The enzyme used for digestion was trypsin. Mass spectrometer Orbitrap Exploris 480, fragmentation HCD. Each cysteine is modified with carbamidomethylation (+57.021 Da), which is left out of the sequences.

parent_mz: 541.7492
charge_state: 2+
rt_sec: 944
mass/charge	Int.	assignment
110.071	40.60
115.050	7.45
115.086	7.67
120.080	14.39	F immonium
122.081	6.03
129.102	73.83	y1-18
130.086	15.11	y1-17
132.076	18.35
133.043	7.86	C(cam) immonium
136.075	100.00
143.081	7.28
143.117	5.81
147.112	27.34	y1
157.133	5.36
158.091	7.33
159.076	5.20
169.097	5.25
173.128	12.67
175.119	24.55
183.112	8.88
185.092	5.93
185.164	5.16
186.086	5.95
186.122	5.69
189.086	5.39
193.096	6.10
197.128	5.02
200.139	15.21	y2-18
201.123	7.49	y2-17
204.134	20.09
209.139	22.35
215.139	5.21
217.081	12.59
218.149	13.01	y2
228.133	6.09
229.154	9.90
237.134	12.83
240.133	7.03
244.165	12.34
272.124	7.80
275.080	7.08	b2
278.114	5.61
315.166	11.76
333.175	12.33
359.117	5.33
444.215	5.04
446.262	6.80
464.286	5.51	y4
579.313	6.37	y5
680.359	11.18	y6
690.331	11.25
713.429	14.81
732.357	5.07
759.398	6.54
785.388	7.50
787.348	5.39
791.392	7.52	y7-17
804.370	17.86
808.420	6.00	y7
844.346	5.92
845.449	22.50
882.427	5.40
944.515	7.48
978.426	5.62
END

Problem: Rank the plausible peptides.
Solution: NCQTDFVAK
Probability correct: 99%
Runners-up: -